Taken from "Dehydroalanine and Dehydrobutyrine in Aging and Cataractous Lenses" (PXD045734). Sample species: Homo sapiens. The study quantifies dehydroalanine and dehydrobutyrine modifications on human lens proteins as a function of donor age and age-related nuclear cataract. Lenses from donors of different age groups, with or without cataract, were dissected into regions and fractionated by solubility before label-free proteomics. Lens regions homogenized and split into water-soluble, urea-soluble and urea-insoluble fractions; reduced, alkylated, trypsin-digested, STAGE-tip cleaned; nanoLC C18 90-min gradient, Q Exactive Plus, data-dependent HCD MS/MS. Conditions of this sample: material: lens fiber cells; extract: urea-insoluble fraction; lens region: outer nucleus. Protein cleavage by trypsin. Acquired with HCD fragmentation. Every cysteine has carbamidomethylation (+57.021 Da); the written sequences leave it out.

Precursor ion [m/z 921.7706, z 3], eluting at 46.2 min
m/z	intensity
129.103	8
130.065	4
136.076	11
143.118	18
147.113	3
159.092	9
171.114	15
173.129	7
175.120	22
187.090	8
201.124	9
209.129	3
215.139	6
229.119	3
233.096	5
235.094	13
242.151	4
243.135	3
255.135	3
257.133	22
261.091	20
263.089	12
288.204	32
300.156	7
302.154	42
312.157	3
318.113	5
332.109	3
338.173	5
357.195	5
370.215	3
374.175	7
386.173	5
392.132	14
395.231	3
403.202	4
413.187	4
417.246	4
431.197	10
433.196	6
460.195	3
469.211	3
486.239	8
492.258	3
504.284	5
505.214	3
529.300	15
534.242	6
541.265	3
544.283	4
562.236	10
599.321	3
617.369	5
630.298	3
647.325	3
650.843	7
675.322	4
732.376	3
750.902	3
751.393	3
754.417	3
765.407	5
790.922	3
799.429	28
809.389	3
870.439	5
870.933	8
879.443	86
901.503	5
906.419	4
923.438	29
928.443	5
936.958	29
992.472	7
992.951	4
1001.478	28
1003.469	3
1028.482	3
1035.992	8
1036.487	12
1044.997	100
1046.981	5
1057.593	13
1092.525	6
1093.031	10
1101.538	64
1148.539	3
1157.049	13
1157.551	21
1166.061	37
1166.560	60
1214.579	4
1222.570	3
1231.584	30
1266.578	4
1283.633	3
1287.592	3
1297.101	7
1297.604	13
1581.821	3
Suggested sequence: GLMMELSEDCPSIQDRFHLSEIR (confidence 99%)
PTMs: only the fixed ones; Theoretical neutral mass: 2762.2826 Da; Explained intensity: 79%; From protein: Gamma-crystallin C (CRYGC, P07315); Position in protein: 100-122; Organism: Homo sapiens; Observed mass: 2762.290 Da; Order taken from the database: G1-L2, S12-I13, Q14-D15, R16-F17
Peak labels: 143.12 a(2), 171.11 b(2), 173.13 int. LS-CO, 175.12 y(1), 201.12 int. LS, 209.13 y(3)^2, 215.14 int. EL-CO, 233.10 int. ME-CO, 235.09 int. MM-CO, 242.15 int. IQ, 243.14 int. EL, 261.09 int. ME, 263.09 int. MM, 288.20 y(2), 302.15 b(3), 332.11 int. SED, 374.18 int. MEL, 392.13 int. MME, 417.25 y(3), 433.20 b(4), 504.28 y(4), 505.21 int. LMME, 529.30 y(8)^2, 534.24 a(5), 541.27 int. PSIQD, 562.24 b(5), 617.37 y(5), 647.33 a(6), 650.84 y(10)^2, 675.32 b(6), 750.90 y(12)^2, 754.42 y(6), 790.92 y(13)-NH3^2, 799.43 y(13)^2, 870.44 y(14)-H2O^2, 870.93 y(14)-NH3^2, 879.44 y(14)^2, 928.44 y(15)-NH3^2, 936.96 y(15)^2, 992.47 y(16)-H2O^2, 1001.48 y(16)^2, 1035.99 y(17)-H2O^2, 1036.49 y(17)-NH3^2, 1045.00 y(17)^2, 1057.59 y(8), 1092.53 y(18)-H2O^2, 1093.03 y(18)-NH3^2, 1101.54 y(18)^2, 1157.05 y(19)-H2O^2, 1157.55 y(19)-NH3^2, 1166.06 y(19)^2, 1166.56 y(19)^2 iso1, 1222.57 y(20)-H2O^2, 1231.58 y(20)^2, 1297.10 y(21)^2, 1297.60 y(21)^2 iso1